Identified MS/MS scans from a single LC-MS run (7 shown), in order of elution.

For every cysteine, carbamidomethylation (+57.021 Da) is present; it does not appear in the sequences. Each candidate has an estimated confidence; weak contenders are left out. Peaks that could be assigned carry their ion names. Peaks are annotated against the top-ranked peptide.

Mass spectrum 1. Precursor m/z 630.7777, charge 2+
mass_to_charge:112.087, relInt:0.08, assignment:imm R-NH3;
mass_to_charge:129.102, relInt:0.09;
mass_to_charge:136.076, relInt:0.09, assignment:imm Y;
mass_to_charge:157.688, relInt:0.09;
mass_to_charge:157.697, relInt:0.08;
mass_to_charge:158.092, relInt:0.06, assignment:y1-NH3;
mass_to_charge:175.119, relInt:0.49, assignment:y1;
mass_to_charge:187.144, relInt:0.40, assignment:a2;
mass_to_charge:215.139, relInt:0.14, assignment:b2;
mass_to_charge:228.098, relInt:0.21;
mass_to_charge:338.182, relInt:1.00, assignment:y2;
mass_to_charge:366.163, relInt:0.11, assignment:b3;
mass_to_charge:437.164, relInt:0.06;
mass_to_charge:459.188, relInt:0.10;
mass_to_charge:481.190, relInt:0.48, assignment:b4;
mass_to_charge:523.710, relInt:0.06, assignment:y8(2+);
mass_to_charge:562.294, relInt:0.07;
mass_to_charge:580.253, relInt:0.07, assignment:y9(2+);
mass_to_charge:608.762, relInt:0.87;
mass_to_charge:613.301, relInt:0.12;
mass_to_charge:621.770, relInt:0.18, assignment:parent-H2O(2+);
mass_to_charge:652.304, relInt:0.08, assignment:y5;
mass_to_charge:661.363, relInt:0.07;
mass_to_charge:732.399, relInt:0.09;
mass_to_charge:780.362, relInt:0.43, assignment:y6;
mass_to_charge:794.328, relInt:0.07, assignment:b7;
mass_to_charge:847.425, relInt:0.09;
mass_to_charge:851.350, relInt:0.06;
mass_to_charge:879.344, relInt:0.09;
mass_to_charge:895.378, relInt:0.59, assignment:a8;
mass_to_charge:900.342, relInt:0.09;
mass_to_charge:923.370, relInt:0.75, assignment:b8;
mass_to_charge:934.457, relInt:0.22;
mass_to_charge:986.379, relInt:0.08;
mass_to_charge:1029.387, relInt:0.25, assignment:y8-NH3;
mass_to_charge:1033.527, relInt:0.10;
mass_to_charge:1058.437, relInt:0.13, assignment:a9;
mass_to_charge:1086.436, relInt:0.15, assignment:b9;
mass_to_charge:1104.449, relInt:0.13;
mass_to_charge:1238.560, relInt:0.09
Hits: {"TLEDQANEYR and a sodium ion in place of a proton (+21.982 Da), position not fixed by the fragments": "probable"}

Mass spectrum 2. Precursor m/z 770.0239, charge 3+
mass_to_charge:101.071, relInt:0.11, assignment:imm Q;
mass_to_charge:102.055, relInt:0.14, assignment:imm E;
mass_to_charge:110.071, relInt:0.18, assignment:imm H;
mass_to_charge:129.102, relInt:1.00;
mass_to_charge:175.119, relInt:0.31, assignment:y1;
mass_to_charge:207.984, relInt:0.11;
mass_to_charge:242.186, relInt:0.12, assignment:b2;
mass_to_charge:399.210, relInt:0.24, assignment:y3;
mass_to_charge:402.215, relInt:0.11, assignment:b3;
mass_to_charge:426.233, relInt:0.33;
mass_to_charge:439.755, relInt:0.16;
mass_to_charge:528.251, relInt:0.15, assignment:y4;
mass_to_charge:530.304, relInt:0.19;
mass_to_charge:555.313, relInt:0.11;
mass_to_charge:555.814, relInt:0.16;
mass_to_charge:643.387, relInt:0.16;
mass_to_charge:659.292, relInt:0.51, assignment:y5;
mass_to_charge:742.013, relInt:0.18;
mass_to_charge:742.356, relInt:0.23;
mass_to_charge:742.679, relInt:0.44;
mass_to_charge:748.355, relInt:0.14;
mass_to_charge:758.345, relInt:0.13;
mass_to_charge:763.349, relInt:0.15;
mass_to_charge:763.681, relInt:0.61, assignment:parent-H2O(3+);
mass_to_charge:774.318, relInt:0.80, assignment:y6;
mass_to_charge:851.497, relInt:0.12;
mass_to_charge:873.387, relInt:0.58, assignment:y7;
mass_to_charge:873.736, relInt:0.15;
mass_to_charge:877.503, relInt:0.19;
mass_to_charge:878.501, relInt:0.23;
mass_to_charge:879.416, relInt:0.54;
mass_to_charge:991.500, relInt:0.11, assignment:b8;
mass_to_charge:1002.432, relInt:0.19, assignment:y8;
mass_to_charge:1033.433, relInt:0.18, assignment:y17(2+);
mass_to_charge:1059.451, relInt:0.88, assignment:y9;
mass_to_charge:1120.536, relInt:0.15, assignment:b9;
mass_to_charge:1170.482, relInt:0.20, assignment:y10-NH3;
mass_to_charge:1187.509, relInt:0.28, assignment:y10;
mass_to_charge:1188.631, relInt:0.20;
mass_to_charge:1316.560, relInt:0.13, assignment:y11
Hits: {"KLCFKENAEQGEVDMESHR with an M+1 precursor": "confident"}

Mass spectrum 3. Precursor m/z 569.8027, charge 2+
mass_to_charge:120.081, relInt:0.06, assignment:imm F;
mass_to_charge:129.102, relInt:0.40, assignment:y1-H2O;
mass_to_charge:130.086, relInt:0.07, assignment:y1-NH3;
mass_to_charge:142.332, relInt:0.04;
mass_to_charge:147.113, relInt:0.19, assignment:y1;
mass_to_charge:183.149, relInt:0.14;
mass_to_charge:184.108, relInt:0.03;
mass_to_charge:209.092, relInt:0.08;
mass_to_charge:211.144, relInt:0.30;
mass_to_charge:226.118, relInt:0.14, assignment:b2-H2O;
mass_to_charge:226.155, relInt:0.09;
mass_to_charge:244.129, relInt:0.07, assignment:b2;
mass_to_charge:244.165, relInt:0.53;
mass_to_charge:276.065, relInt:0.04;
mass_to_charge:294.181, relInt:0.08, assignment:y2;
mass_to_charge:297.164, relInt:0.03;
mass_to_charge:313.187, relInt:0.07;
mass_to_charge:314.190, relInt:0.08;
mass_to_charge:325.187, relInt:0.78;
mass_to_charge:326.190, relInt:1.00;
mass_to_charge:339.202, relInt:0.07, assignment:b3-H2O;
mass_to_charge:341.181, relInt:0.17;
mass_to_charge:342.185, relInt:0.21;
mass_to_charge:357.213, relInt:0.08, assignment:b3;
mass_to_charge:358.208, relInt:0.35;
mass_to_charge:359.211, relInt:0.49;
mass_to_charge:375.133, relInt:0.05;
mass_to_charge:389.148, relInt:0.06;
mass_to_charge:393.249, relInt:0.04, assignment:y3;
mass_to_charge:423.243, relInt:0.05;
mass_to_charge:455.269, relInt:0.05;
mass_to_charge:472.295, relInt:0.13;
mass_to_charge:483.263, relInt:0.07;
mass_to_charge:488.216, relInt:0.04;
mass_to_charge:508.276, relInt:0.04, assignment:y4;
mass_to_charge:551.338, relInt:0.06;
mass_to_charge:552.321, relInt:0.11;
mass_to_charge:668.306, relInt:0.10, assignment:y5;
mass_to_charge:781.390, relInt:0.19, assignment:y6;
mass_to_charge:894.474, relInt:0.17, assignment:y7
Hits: {"DKLLCDVFK with an M+1 precursor": "confident"}

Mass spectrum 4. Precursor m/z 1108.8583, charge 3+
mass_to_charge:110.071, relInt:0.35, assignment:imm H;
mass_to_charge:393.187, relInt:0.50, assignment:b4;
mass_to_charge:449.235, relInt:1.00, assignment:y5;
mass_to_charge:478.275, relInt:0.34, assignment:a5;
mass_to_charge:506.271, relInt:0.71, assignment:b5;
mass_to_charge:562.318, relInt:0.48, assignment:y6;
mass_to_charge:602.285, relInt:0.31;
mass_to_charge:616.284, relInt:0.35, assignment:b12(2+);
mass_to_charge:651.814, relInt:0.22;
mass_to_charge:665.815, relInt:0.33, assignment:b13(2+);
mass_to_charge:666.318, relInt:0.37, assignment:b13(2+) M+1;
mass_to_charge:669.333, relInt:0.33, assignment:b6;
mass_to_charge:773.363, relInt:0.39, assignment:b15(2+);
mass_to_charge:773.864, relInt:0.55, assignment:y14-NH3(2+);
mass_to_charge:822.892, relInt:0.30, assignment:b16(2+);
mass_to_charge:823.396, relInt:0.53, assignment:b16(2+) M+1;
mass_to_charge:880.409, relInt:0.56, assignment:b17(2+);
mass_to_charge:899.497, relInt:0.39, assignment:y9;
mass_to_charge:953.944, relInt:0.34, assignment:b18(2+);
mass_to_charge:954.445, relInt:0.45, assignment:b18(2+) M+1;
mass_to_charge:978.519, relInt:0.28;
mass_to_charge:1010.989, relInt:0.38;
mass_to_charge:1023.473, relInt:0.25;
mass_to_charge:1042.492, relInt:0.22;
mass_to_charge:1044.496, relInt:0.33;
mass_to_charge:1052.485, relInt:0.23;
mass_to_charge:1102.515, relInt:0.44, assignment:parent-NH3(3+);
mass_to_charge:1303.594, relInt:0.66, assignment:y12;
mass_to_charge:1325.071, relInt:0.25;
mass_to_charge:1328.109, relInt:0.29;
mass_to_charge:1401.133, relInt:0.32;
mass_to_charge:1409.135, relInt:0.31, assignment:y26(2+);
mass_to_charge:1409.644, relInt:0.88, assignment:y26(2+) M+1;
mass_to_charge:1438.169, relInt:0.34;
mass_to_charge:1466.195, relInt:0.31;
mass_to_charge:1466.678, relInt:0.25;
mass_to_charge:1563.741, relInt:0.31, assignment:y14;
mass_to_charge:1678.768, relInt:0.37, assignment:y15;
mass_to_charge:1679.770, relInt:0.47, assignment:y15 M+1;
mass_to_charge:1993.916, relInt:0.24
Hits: {"APSHIYGGHSSHVTNVDFLCEDSHLISTGGK with an M+2 precursor": "probable"}

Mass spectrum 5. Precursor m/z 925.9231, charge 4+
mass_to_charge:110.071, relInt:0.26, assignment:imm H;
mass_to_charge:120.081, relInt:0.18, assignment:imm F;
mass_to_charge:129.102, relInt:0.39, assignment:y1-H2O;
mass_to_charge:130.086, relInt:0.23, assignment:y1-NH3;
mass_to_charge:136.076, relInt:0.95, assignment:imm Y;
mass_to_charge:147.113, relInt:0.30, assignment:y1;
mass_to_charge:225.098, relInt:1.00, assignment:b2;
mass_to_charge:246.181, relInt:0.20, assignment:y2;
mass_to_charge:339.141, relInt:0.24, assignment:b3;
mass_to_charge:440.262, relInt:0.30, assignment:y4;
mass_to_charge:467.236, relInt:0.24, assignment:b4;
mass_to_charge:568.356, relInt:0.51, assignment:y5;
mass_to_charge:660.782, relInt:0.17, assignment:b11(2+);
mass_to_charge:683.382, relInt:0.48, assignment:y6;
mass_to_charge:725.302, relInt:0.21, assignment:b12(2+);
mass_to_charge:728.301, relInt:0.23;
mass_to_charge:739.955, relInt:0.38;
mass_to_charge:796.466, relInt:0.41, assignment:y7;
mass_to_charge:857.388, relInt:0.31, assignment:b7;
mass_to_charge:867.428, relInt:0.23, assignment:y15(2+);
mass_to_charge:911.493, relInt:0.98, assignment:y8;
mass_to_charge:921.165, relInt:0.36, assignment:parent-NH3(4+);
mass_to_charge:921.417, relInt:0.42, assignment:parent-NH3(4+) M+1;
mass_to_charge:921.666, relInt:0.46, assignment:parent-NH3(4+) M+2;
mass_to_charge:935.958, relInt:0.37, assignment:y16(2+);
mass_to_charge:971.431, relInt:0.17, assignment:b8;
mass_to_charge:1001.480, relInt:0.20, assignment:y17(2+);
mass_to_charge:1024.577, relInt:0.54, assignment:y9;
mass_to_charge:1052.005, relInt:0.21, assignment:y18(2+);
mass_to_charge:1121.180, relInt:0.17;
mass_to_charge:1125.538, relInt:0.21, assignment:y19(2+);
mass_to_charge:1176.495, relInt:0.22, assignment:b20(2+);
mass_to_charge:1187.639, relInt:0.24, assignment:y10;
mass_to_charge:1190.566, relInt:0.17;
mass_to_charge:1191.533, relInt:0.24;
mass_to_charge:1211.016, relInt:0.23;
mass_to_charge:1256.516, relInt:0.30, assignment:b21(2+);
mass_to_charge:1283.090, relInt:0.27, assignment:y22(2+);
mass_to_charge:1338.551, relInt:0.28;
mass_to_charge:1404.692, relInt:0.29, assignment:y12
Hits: {"SHNKQFDNYGEEFTMHDTIGCYLDIDKGHVK with an M+2 precursor": "confident"}

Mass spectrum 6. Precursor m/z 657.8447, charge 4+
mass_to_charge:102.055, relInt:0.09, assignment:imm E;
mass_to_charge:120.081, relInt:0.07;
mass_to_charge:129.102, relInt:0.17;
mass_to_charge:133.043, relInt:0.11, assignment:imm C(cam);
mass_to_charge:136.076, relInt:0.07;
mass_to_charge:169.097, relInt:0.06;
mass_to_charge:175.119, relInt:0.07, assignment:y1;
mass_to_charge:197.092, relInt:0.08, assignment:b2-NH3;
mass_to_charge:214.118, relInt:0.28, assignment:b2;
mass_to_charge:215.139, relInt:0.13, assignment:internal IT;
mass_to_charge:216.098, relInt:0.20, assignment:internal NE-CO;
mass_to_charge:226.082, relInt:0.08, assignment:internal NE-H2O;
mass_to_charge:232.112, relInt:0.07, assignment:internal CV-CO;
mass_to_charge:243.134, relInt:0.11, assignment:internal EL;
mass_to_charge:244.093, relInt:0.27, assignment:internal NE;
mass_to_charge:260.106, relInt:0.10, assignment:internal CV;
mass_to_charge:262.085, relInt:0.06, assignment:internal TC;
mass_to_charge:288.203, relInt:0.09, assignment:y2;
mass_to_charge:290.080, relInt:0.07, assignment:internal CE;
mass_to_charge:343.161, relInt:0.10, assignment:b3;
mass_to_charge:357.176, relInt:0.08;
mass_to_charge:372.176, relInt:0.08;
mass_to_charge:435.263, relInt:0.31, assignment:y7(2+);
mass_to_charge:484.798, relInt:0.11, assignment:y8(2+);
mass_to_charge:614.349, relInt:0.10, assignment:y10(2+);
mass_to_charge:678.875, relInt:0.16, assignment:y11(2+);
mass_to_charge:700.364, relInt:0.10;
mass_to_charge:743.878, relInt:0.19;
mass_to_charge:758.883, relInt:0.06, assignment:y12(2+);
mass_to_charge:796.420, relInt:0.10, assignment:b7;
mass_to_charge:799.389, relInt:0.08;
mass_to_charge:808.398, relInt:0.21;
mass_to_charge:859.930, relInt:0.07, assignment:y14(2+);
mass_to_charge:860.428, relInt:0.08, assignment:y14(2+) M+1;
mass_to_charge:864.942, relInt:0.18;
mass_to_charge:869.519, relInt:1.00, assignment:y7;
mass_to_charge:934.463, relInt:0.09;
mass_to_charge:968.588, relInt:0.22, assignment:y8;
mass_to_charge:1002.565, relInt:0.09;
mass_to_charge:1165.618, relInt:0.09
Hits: {"VNEPDKLITTCECVVPNLKELR with an M+1 precursor": "confident"}

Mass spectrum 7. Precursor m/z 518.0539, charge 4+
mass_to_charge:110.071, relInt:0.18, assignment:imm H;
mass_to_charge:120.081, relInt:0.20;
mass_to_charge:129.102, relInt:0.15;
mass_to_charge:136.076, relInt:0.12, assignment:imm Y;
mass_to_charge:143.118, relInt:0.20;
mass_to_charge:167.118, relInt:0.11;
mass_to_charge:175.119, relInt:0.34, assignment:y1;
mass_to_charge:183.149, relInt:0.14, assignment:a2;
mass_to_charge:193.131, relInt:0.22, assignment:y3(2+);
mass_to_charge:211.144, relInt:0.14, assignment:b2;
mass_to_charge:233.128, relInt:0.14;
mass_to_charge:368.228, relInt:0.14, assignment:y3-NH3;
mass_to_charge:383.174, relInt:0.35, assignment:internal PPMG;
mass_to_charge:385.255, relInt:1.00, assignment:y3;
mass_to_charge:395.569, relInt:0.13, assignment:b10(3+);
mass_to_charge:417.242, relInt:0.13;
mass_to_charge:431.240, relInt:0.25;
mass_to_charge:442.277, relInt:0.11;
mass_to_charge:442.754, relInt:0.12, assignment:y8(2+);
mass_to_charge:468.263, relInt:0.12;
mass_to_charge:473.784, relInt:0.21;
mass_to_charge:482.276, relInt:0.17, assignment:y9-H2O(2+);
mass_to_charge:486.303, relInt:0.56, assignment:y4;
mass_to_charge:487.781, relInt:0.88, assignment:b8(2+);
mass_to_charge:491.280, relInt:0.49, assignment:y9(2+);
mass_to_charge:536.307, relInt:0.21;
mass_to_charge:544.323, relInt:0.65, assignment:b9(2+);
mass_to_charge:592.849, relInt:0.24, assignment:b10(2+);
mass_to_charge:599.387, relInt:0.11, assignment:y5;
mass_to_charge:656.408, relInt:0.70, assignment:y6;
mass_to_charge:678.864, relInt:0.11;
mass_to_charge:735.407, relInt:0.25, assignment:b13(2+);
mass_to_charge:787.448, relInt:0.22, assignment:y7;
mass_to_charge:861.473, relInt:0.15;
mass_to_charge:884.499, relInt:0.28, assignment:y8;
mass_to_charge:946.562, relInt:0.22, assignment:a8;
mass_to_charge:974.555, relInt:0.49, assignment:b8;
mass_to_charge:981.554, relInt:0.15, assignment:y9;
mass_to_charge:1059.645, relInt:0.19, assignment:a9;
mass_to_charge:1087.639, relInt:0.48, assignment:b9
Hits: {"IPYPRPIHLPPMGLTPLR with an M+1 precursor": "probable"}

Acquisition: The sample was taken from Homo sapiens. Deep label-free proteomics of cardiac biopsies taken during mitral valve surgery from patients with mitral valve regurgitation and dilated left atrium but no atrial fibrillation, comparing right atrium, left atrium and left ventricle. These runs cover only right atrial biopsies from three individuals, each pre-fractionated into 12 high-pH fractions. The peptides come from proteins digested with trypsin. Instrument = Q Exactive; fragmentation = HCD.